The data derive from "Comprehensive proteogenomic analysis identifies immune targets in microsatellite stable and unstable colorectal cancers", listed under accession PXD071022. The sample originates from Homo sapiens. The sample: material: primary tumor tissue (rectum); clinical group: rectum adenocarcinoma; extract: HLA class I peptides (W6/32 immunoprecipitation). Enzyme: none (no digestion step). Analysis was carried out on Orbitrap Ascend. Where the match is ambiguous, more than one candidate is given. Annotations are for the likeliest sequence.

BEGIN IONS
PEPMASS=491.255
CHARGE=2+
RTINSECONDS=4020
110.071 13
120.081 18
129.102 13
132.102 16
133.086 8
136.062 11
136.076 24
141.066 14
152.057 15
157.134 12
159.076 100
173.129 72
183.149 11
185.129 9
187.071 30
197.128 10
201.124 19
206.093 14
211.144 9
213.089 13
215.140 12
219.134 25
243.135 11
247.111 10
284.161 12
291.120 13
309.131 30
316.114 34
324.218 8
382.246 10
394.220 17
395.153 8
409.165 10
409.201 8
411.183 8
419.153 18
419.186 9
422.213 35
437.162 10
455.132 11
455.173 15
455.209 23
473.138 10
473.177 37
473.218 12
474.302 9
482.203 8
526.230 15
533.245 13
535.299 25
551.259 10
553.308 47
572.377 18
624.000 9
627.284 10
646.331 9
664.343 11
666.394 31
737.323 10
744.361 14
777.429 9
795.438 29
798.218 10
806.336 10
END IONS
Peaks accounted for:
a_2: 159.076
y_5: 553.308
internal-LGNH: 422.213
b_3: 316.114
y_6: 666.394
b_2: 187.071
internal-GNH: 309.131
y_7: 795.438
y_1: 132.102
imm H: 110.071
y_3: 382.246
b_7: 737.323
y_7-H2O: 777.429
Proposed peptides: {"DAELGNHIL": "confident"}
PTMs: none | Chemical formula: C42H68N12O15 | Protein match: Minichromosome maintenance domain-containing protein 2 (MCMDC2, Q4G0Z9) | Position in protein: 55-63 | Species: Homo sapiens | Stretches of unproven order: D1-A2, G5-N6